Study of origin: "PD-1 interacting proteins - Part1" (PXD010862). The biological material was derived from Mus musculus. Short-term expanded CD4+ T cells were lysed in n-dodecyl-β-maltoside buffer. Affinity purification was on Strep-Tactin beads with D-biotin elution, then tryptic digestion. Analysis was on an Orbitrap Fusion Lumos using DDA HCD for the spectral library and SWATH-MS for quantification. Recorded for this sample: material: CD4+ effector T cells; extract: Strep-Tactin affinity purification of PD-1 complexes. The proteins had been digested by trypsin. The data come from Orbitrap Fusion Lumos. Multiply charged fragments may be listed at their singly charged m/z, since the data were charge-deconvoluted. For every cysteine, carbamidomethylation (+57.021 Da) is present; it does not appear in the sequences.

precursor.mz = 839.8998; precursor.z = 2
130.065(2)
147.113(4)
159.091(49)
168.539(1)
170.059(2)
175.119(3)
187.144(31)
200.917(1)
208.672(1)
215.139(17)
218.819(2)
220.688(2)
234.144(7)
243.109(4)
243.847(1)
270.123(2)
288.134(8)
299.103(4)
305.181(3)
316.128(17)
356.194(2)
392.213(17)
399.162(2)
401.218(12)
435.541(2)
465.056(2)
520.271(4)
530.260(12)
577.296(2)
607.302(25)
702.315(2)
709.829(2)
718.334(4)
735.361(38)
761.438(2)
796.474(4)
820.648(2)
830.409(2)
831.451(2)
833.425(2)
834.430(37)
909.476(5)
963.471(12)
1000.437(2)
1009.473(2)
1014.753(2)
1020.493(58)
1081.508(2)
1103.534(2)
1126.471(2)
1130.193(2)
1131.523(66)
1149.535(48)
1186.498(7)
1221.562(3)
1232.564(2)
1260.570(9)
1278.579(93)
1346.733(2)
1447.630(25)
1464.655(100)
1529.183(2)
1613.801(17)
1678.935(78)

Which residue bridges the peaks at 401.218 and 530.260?
Measured gap 129.042 versus residue mass 129.043: a match to glutamate (E).

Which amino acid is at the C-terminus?
K (lysine).

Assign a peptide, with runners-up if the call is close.
1. TLWET(fo)GEVQSQSASK, fairly confident

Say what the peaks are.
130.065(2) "?"
147.113(4) "y1"
159.091(49) "immonium W"
168.539(1) "?"
170.059(2) "?"
175.119(3) "?"
187.144(31) "a2"
200.917(1) "?"
208.672(1) "?"
215.139(17) "b2"
218.819(2) "?"
220.688(2) "?"
234.144(7) "y2"
243.109(4) "?"
243.847(1) "?"
270.123(2) "?"
288.134(8) "WE-CO internal"
299.103(4) "?"
305.181(3) "y3"
316.128(17) "WE internal"
356.194(2) "?"
392.213(17) "y4"
399.162(2) "?"
401.218(12) "b3"
435.541(2) "?"
465.056(2) "?"
520.271(4) "y5"
530.260(12) "b4"
577.296(2) "?"
607.302(25) "y6"
702.315(2) "?"
709.829(2) "?"
718.334(4) "y7-NH3"
735.361(38) "y7"
761.438(2) "?"
796.474(4) "?"
820.648(2) "?"
830.409(2) "?"
831.451(2) "?"
833.425(2) "?"
834.430(37) "y8"
909.476(5) "?"
963.471(12) "y9"
1000.437(2) "?"
1009.473(2) "?"
1014.753(2) "?"
1020.493(58) "y10"
1081.508(2) "?"
1103.534(2) "?"
1126.471(2) "?"
1130.193(2) "?"
1131.523(66) "y11-H2O"
1149.535(48) "y11"
1186.498(7) "?"
1221.562(3) "?"
1232.564(2) "?"
1260.570(9) "y12-H2O"
1278.579(93) "y12"
1346.733(2) "?"
1447.630(25) "y13-NH3"
1464.655(100) "y13"
1529.183(2) "?"
1613.801(17) "?"
1678.935(78) "?"

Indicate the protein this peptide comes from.
Lymphocyte-specific protein 1 (Lsp1, P19973), residues 256 to 270.

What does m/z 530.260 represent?
The peak at m/z 530.260 is b4: the first 4 residues (TLWE), charge 1+.

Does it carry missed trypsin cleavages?
Missed sites: 0.